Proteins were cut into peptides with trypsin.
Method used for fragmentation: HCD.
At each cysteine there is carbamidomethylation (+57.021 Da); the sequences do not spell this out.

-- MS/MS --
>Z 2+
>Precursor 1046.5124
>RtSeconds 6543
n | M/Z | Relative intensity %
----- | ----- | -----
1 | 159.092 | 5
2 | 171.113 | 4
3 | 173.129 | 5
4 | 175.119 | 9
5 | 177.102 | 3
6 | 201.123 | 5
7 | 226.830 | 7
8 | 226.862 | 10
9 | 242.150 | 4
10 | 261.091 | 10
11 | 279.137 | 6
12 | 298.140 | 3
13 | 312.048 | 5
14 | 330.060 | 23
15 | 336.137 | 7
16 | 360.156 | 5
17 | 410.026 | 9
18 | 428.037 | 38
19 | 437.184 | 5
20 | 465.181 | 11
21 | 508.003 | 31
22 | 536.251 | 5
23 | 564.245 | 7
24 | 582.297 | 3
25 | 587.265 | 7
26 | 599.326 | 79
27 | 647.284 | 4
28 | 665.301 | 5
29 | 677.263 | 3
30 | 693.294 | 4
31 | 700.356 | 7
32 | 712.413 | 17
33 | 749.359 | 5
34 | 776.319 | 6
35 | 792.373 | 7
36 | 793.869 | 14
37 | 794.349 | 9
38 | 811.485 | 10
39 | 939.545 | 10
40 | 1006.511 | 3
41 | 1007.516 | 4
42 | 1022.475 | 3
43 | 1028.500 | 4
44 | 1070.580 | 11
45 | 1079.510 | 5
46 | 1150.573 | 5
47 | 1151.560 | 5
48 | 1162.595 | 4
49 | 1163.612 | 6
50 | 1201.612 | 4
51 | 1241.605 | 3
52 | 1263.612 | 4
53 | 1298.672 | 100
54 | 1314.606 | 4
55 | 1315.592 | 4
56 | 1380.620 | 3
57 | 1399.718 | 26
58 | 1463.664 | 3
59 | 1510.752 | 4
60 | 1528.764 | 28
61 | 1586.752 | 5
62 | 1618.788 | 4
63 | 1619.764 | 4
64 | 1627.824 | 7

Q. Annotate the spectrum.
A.
- y13, 1298.672
- y7, 599.326
- y15, 1528.764
- y14, 1399.718
- y8, 712.413
- b4, 465.181
- y11, 1070.580
- y10, 939.545
- int(ME), 261.091
- y9, 811.485
- y1, 175.119
- b7, 794.349
- y14++, 700.356
- y16, 1627.824
- b3, 336.137
- int(PMMQV), 587.265
- b5, 564.245
- b7-H2O, 776.319
- a4, 437.184
- a6, 665.301
- a5, 536.251
- b6, 693.294
- y12, 1201.612
- y15-H2O, 1510.752
- b12, 1380.620
- y7-NH3, 582.297
- a2, 177.102

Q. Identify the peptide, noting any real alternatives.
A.
* GFMEVETPMMQVIPGGAAAR (99%)

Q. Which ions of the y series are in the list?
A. y1, y7, y8, y9, y10, y11, y12, y13, y14, y15 and y16.

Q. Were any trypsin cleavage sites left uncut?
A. No.